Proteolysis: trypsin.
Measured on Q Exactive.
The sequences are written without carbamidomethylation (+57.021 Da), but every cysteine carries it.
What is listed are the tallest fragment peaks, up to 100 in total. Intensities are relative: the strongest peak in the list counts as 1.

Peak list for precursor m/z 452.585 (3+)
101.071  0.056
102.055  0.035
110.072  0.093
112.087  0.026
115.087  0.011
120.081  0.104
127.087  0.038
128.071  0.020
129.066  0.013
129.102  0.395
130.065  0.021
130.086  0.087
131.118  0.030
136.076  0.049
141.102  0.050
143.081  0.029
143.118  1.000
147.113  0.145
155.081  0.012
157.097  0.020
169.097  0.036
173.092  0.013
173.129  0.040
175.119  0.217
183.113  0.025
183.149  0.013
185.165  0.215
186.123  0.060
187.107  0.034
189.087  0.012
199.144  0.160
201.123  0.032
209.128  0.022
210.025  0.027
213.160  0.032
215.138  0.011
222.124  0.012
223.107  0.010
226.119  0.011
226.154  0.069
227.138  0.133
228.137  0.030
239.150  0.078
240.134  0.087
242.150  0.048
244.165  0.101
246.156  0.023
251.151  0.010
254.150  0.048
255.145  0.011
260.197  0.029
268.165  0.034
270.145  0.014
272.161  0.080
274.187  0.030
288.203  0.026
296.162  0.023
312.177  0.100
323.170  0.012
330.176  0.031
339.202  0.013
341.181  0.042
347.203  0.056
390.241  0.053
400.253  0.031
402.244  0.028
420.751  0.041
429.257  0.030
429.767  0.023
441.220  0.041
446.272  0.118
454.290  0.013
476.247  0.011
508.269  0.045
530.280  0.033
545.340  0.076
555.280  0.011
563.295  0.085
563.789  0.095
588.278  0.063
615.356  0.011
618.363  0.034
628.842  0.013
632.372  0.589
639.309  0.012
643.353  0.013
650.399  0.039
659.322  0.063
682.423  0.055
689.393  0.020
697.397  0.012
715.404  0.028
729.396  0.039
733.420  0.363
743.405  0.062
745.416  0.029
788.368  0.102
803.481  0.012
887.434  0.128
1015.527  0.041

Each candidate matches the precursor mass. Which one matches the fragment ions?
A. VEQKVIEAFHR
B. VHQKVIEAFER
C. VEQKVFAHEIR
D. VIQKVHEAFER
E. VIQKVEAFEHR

The answer is VIQKVEAFEHR, option E.

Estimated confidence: firm
Fragment ions: {"175.119": "y1", "312.177": "y2", "441.220": "y3", "659.322": "y5", "788.368": "y6", "887.434": "y7", "1015.527": "y8", "508.269": "y8++", "628.842": "y10++", "213.160": "b2", "563.295": "y9-H2O++", "563.789": "y9-NH3++", "226.154": "b4-H2O++", "185.165": "a2", "101.071": "imm. Q", "102.055": "imm. E", "110.072": "imm. H", "112.087": "imm. R-NH3", "120.081": "imm. F"}